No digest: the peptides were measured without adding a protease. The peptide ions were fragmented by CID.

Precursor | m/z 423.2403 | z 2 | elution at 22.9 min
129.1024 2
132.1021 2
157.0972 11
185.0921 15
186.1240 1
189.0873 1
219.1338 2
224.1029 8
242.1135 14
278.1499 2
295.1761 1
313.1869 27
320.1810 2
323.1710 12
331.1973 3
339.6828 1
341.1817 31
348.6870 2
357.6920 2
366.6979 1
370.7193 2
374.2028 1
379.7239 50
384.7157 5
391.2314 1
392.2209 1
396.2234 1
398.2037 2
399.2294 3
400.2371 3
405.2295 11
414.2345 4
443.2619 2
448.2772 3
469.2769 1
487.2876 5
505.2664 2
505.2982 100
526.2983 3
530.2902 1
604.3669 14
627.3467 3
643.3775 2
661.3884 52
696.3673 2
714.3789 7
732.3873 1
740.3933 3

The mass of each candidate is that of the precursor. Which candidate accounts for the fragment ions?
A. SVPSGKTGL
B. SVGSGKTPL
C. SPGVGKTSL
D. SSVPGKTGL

Answer C: SPGVGKTSL.

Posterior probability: 0.99
What each peak is:
y1+	132.1021
y2+	219.1338
y3+	320.1810
y4+	448.2772
y5+	505.2982
y6+	604.3669
y7+	661.3884
y7++	331.1973
y8++	379.7239
b2+	185.0921
b3+	242.1135
b4+	341.1817
b5+	398.2037
b6+	526.2983
b7+	627.3467
b8+	714.3789
b8++	357.6920
y5-H2O+	487.2876
y7-H2O+	643.3775
y8-H2O++	370.7193
b3-H2O+	224.1029
b4-H2O+	323.1710
b8-H2O+	696.3673
b8-H2O++	348.6870
a2+	157.0972
a4+	313.1869
prec-H2O++	414.2345
internal GK	186.1240
internal TS	189.0873
internal GKTS	374.2028